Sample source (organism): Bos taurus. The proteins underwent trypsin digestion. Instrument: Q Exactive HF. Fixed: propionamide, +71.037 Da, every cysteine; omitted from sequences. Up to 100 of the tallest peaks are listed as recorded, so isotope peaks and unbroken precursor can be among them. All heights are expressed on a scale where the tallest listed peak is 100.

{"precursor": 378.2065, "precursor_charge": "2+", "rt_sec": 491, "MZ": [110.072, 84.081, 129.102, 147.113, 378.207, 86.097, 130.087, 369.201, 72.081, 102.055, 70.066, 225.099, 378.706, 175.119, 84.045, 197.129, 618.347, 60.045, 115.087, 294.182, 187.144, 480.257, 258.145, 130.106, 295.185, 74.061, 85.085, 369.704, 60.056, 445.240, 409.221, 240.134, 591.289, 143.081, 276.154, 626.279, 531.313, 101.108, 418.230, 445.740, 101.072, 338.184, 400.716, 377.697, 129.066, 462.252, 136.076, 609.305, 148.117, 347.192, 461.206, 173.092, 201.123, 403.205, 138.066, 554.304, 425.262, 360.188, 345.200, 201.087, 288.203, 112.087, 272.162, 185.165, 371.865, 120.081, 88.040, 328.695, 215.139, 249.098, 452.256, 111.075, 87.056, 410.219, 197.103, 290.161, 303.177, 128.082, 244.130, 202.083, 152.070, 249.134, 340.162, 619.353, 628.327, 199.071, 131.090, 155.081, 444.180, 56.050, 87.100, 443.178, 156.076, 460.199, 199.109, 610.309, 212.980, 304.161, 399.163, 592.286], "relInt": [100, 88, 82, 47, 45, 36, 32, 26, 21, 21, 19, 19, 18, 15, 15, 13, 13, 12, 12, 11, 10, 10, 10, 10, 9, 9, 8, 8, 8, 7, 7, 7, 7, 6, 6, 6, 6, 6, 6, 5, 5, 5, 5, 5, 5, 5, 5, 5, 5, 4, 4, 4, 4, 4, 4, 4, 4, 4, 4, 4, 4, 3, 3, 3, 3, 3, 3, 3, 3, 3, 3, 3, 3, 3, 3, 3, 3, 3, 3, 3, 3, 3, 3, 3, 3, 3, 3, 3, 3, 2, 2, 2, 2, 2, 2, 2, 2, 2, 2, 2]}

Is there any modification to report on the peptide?
No modification to report.

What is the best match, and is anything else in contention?
HSIAAEK
Confidence in the match: very high

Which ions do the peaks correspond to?
imm(S) 60.05 | imm(E-H2O) 84.05 | imm(K-NH3) 84.08 | imm(K-NH3) 13C 85.09 | imm(L/I) 86.10 | imm(L/I) 13C 87.10 | imm(K) 101.11 | imm(E) 102.06 | imm(H) 110.07 | imm(H) 13C 111.08 | y(1)-H2O 129.10 | y(1)-NH3 130.09 | y(1)-H2O 13C 130.11 | y(1)-NH3 13C 131.09 | y(1) 147.11 | y(1) 13C 148.12 | a(2) 197.10 | b(2) 225.10 | y(2)-H2O 258.15 | SIA internal 272.16 | y(2) 276.15 | b(3) 338.18 | y(3) 347.19 | precursor-H2O++ 369.20 | precursor-H2O++ 13C 369.70 | precursor++ 378.21 | precursor++ 13C 378.71 | b(4) 409.22 | y(4) 418.23 | b(5)-H2O 462.25 | b(5) 480.26 | y(5) 531.31 | b(6)-H2O 591.29 | b(6) 609.31 | b(6) 13C 610.31 | y(6) 618.35 | y(6) 13C 619.35

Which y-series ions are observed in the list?
y1, y2, y3, y4, y5 and y6.